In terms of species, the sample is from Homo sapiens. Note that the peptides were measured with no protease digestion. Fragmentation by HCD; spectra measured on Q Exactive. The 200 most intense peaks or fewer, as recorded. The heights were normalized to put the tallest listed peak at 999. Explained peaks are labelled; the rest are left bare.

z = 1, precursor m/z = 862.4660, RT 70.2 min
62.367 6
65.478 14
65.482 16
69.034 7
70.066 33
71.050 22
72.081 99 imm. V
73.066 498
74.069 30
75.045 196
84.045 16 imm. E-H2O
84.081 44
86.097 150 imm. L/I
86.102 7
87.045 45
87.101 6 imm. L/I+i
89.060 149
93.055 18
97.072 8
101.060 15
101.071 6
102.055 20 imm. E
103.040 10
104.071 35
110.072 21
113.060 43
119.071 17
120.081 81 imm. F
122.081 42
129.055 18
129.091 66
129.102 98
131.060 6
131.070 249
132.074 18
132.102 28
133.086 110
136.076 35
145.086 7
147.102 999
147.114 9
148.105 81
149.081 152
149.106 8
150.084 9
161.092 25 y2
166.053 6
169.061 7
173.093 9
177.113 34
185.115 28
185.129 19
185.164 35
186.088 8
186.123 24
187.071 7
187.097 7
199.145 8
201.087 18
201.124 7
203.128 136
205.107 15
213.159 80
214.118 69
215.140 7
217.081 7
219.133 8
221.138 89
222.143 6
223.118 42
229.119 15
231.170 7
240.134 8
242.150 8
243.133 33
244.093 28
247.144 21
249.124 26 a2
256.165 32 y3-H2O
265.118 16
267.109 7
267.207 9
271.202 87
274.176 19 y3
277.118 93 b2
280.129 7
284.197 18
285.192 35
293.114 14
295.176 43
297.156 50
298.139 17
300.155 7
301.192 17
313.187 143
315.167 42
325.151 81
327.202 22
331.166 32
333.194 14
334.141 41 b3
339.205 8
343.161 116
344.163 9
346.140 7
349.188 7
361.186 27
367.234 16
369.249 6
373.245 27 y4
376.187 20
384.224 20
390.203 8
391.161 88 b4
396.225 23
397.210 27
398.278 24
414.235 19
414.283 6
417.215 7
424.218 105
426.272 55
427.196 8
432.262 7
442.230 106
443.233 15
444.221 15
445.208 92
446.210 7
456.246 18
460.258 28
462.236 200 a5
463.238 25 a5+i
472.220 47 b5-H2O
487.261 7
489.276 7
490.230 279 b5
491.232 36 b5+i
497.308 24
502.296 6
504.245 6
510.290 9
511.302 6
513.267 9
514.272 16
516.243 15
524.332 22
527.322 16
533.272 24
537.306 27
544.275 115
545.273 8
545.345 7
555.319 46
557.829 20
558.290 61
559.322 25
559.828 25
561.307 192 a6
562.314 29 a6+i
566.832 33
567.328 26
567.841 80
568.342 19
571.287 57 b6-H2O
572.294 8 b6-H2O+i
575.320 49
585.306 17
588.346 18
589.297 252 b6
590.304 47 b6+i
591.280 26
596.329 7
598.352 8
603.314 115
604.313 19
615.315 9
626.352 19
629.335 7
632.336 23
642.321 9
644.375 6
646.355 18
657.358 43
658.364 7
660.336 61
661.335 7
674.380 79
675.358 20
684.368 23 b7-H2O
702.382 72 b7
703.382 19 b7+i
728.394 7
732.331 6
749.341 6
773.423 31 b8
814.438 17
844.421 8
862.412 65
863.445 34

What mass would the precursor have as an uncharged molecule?
Neutral mass = 1 × (m/z − 1.00728) = 861.459 Da.

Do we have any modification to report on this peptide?
None to report.

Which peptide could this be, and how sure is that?
FEGGVVIAA - 0.99

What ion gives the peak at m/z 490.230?
The identity of the m/z 490.230 peak is b5: the first 5 residues (FEGGV), charge 1+.

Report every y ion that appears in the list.
y2, y3 and y4.